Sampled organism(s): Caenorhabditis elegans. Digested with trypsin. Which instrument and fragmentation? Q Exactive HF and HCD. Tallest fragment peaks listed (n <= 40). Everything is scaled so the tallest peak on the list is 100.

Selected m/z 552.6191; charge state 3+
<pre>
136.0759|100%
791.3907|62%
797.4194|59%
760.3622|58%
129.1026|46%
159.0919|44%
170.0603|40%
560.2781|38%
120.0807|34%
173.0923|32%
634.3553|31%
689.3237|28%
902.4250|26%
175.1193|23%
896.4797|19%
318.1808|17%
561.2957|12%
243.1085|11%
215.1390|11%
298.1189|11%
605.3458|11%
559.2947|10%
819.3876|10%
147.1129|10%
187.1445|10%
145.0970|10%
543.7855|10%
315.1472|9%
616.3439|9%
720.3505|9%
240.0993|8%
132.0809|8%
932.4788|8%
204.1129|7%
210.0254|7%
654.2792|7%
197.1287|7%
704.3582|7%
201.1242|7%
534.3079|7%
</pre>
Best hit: KGVVYSYVAENQNGK - 99%
Modified residues: none
Formula: C73H114N20O24
Calculated mass: 1654.8315 Da
Precursor mass error: +2.4 ppm
Share of listed intensity explained: 49%
Protein: Probable glycylpeptide N-tetradecanoyltransferase (nmt-1, P46548)
Location: 333-347
Organism: Caenorhabditis elegans
Matched peaks: y1-H2O (129.10), imm(Y) (136.08), y1 (147.11), internal-NQ (243.11), y3 (318.18), y5 (560.28), b6-H2O (616.34), b6 (634.36), y6 (689.32), y7 (760.36), b7 (797.42), b8 (896.48)